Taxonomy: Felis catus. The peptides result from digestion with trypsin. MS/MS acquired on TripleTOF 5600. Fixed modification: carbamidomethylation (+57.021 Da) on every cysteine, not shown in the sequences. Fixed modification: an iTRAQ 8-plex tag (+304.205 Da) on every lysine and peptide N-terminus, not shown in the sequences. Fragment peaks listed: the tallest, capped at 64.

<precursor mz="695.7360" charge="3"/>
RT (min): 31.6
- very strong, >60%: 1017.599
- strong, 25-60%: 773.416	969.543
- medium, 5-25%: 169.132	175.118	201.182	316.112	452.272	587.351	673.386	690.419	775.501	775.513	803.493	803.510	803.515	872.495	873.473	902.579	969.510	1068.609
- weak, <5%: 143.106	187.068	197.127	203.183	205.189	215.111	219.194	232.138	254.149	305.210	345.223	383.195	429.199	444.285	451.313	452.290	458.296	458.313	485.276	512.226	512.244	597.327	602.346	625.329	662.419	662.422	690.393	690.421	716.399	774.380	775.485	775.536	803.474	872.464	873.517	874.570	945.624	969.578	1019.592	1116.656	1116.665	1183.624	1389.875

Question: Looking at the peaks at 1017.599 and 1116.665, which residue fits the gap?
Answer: Measured gap 99.066 versus residue mass 99.068: a match to valine (V).

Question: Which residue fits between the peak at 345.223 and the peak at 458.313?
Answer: Subtraction gives 113.090, which matches the residue mass of leucine or isoleucine (L/I) (113.084).

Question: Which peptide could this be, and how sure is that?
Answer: RTGAIVDVPVGEELLGR
Estimated confidence: 99%

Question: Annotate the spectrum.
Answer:
169.13: internal VP-CO
175.12: y1
197.13: internal VP
215.11: y2-NH3
232.14: y2
254.15: internal PVG
316.11: internal GEE
345.22: y3
383.20: internal PVGE
429.20: internal GEEL
458.31: y4
485.28: y9^2
587.35: y5
602.35: b3-NH3
662.42: a4
673.39: b4-NH3
690.42: b4
716.40: y6
773.42: y7
775.51: a5
803.51: b5
872.50: y8
902.58: b6
969.54: y9
1017.60: b7
1068.61: y10
1116.67: b8
1183.62: y11